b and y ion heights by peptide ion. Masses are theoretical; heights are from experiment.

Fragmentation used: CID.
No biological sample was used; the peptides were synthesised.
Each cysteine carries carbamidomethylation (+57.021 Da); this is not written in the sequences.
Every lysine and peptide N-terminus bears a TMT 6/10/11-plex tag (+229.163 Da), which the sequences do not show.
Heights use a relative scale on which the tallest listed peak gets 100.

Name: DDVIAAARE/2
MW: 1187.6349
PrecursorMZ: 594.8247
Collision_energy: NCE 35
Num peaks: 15
304.162 2 y2+
345.197 23 b1+
375.199 5 y3+
446.236 6 y4+
460.224 100 b2+
517.273 15 y5+
521.298 85 b8++
559.292 30 b3+
630.357 18 y6+
672.377 40 b4+
729.425 86 y7+
743.414 39 b5+
814.451 37 b6+
844.452 27 y8+
885.488 24 b7+

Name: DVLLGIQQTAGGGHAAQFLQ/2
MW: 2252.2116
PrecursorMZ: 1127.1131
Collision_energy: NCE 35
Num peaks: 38
345.197 9 b1+
444.266 12 b2+
557.350 21 b3+
579.289 2 y12++
606.325 1 y5+
670.434 25 b4+
677.362 1 y6+
727.455 24 b5+
788.936 31 b14++
814.421 5 y7+
824.454 28 b15++
840.539 29 b6+
859.973 27 b16++
871.442 3 y8+
924.002 55 b17++
928.464 4 y9+
968.598 20 b7+
985.485 17 y10+
997.536 100 b18++
1054.078 99 b19++
1056.522 9 y11+
1096.656 19 b8+
1157.570 7 y12+
1197.704 12 b9+
1268.741 23 b10+
1285.628 3 y13+
1325.763 10 b11+
1382.784 8 b12+
1413.687 4 y14+
1439.806 13 b13+
1526.771 3 y15+
1576.865 9 b14+
1583.792 15 y16+
1647.902 7 b15+
1696.877 6 y17+
1718.939 6 b16+
1809.961 3 y18+
1909.029 3 y19+

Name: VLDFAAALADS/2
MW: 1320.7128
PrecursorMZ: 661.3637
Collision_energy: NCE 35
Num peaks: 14
221.077 3 y2+
292.114 9 y3+
405.198 12 y4+
442.323 6 b2+
476.235 9 y5+
547.272 9 y6+
557.350 9 b3+
618.309 19 y7+
704.418 6 b4+
775.455 19 b5+
846.492 41 b6+
917.529 100 b7+
1030.613 50 b8+
1101.651 12 b9+

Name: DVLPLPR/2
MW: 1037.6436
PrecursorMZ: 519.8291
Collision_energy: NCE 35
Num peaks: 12
175.119 11 y1+
272.172 13 y2+
345.197 58 b1+
385.256 2 y3+
444.266 36 b2+
482.309 40 y4+
557.350 82 b3+
595.393 26 y5+
654.402 19 b4+
694.461 68 y6+
767.486 100 b5+
864.539 6 b6+

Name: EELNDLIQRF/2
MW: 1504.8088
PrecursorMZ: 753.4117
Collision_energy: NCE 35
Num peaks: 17
322.187 1 y2+
359.213 8 b1+
450.246 2 y3+
488.255 18 b2+
563.330 3 y4+
601.339 7 b3+
670.872 29 b9++
676.414 82 y5+
715.382 8 b4+
791.441 3 y6+
830.409 100 b5+
905.484 6 y7+
943.493 23 b6+
1018.568 11 y8+
1056.578 18 b7+
1147.611 8 y9+
1184.636 6 b8+

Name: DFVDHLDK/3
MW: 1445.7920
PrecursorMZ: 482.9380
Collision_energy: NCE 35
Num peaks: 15
345.197 5 b1+
371.226 21 y4++
376.276 41 y1+
422.214 100 b5++
428.740 4 y5++
478.274 1 y6++
491.303 66 y2+
492.266 19 b2+
536.269 16 b7++
551.808 6 y7++
591.334 6 b3+
604.387 50 y3+
706.361 56 b4+
741.446 1 y4+
843.420 8 b5+

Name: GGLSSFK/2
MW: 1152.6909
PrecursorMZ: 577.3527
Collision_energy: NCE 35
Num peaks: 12
287.192 18 b1+
344.213 35 b2+
376.276 61 y1+
457.297 52 b3+
523.344 42 y2+
544.329 45 b4+
610.376 45 y3+
631.361 31 b5+
697.408 100 y4+
778.430 25 b6+
810.492 20 y5+
867.514 54 y6+

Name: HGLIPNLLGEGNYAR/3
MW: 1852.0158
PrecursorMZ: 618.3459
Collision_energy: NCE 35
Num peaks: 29
212.629 4 b2++
246.156 2 y2+
325.713 11 b4++
409.219 2 y3+
431.261 31 b6++
440.220 5 y8++
487.803 88 b7++
496.762 2 y9++
523.262 4 y4+
537.335 8 b3+
544.345 64 b8++
572.856 16 b9++
580.284 22 y5+
602.309 100 y11++
637.377 12 b10++
650.419 81 b4+
658.852 3 y12++
665.888 5 b11++
709.326 15 y6+
722.909 4 b12++
766.348 94 y7+
804.441 6 b13++
839.959 5 b14++
861.514 4 b6+
879.432 21 y8+
974.598 4 b7+
992.516 2 y9+
1106.559 1 y10+
1203.612 3 y11+

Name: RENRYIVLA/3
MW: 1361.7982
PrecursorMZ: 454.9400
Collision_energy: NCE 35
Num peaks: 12
193.639 1 b1++
203.139 7 y2+
258.161 3 b2++
386.271 1 b1+
393.233 12 b4++
424.753 3 y7++
474.764 4 b5++
531.306 14 b6++
580.841 100 b7++
629.357 22 b3+
637.383 42 b8++
848.499 1 y7+

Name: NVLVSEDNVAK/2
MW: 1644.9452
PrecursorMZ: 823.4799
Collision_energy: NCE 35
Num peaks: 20
344.213 33 b1+
376.276 28 y1+
443.282 51 b2+
447.313 33 y2+
546.381 10 y3+
556.366 78 b3+
655.434 80 b4+
660.424 92 y4+
742.466 17 b5+
775.451 26 y5+
871.509 16 b6+
904.494 16 y6+
986.536 74 b7+
991.526 100 y7+
1090.594 56 y8+
1100.578 15 b8+
1199.647 24 b9+
1203.678 51 y9+
1270.684 20 b10+
1302.747 15 y10+